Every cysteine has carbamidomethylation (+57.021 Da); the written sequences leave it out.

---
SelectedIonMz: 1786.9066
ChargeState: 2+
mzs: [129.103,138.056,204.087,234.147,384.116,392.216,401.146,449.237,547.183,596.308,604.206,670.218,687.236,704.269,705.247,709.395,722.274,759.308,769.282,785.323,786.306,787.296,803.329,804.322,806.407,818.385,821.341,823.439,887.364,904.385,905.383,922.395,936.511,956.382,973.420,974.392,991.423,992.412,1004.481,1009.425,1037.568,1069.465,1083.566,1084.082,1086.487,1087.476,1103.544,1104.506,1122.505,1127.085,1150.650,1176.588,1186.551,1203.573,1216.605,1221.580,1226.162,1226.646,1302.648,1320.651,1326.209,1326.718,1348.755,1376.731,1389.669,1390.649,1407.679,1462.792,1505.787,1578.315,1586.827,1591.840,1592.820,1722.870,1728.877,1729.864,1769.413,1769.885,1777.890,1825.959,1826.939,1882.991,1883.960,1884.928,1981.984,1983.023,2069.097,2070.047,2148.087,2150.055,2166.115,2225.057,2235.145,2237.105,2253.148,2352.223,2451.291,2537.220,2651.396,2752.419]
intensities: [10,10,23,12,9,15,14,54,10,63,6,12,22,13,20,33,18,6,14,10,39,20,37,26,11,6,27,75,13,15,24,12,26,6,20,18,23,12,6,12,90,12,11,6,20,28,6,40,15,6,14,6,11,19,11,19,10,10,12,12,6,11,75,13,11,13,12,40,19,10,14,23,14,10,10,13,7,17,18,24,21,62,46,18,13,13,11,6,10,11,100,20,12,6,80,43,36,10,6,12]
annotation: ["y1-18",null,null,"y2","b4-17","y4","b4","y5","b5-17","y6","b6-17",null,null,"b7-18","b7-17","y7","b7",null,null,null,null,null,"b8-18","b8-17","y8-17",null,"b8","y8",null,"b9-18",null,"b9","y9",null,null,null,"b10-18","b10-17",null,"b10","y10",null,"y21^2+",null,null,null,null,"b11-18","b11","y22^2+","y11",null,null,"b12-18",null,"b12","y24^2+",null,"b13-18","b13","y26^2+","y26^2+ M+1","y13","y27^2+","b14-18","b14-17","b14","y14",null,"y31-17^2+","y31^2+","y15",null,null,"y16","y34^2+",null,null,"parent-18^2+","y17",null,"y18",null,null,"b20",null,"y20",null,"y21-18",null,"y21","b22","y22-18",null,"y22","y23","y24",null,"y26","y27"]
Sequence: NGNDYGTVTSIVVSPSVGPHENPTITINLFGSASK, probability 99%
PTMs: none
Error: +5.4 ppm
Precursor neutral mass: 3571.799 Da
Order not fixed by the main ion series: G2-D4, Y5-T7, S16-V17, P23-T24, S32-A33, S34-K35

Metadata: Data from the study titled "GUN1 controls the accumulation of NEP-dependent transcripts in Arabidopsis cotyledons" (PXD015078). Sample species: Arabidopsis thaliana. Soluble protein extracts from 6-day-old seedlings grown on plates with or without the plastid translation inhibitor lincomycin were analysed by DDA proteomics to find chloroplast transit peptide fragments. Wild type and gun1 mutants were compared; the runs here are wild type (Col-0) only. Experimental condition: strain: Col-0; genotype: wild type; material: seedlings (cotyledons); treatment: lincomycin; time: 6 days after sowing; extract: soluble protein fraction. enzyme=trypsin. Spectrometer: Q Exactive.